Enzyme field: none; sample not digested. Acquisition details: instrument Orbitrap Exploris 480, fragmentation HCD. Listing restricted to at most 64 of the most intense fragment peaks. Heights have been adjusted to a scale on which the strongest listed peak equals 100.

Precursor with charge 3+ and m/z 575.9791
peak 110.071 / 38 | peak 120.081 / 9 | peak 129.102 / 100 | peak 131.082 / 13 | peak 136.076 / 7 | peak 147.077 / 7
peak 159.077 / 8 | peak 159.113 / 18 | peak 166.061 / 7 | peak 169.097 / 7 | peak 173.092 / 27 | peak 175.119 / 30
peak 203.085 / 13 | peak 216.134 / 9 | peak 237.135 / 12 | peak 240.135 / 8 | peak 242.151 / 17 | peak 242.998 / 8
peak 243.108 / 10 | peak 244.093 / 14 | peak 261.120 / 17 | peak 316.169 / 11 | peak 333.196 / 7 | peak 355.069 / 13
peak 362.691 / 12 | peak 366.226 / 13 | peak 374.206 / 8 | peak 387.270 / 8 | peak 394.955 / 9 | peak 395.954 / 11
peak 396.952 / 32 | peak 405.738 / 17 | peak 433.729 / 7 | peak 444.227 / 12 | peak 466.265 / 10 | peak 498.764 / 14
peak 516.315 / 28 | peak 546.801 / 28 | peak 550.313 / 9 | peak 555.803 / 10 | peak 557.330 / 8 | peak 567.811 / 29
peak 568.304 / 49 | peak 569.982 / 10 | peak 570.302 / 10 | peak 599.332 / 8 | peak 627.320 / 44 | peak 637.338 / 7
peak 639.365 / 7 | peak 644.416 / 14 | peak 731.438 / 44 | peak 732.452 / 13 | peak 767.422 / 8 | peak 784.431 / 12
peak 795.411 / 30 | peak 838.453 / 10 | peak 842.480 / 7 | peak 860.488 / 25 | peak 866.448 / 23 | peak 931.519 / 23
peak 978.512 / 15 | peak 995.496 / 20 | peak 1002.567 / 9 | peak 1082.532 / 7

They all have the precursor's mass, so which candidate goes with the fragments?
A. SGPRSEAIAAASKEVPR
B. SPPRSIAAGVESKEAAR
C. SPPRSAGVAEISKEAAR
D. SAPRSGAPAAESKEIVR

D (SAPRSGAPAAESKEIVR).

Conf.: very strong, 99%
Ions assigned: 175.119 -> y1; 387.270 -> y3; 516.315 -> y4; 644.416 -> y5; 731.438 -> y6; 366.226 -> y6²⁺; 860.488 -> y7; 931.519 -> y8; 466.265 -> y8²⁺; 1002.567 -> y9; 550.313 -> y10²⁺; 784.431 -> y15²⁺; 159.077 -> b2; 627.320 -> b7; 362.691 -> b8²⁺; 795.411 -> b9; 866.448 -> b10; 433.729 -> b10²⁺; 995.496 -> b11; 1082.532 -> b12; 842.480 -> y7-H2O; 131.082 -> a2; 767.422 -> a9; 838.453 -> a10; 569.982 -> precursor-H2O³⁺; 570.302 -> precursor-NH3³⁺; 240.135 -> int(APA)